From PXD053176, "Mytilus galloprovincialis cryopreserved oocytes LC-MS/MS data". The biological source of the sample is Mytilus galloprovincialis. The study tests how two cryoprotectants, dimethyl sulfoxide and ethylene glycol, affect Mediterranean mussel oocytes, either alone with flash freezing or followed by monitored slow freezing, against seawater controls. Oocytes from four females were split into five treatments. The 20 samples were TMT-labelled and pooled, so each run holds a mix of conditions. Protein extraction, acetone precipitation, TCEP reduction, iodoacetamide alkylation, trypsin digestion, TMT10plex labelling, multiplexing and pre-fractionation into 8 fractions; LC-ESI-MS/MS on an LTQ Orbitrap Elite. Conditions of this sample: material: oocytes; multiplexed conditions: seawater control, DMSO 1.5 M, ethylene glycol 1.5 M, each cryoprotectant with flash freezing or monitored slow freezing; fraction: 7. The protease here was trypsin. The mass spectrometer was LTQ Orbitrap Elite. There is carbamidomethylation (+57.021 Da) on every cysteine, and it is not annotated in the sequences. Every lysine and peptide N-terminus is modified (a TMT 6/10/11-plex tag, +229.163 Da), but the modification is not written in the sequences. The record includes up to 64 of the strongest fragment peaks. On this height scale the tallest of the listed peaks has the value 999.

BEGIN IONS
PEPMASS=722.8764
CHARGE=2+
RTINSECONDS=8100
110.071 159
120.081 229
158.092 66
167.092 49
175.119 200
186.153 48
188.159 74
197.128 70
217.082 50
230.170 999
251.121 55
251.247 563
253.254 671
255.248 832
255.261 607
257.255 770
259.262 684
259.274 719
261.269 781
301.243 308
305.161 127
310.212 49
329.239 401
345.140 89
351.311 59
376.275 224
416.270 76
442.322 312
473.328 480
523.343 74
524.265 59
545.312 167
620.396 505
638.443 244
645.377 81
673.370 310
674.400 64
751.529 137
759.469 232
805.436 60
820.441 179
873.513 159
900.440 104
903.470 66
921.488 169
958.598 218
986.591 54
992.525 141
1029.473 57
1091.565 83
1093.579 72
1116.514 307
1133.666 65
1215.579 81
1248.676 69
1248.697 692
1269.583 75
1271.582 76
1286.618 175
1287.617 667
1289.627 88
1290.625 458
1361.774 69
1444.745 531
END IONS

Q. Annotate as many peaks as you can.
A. 230.170 = cleaved tag, 1444.745 = prec+, 329.239 = b1+, 673.370 = b4+, 301.243 = a1+, 1116.514 = y9+, 120.081 = immonium F, 175.119 = y1+, 820.441 = b5+, 921.488 = b6+, 545.312 = b3+, 992.525 = b7+, 305.161 = y2-NH3+, 900.440 = y7+, 645.377 = a4+, 416.270 = b2+, 158.092 = y1-NH3+, 903.470 = b6-H2O+, 524.265 = y4+, 1029.473 = y8+

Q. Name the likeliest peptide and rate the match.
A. VSEQFTAMFR
Confidence: firm, 99%
Likely interfering peptide: GKDNLFDLMSNPK, 3+, precursor 722.75. Ions: 376.275 = y1+, 473.328 = y2+, 674.400 = y4+, 873.513 = b4+, 1133.666 = b6+, 1248.697 = b7+, 1361.774 = b8+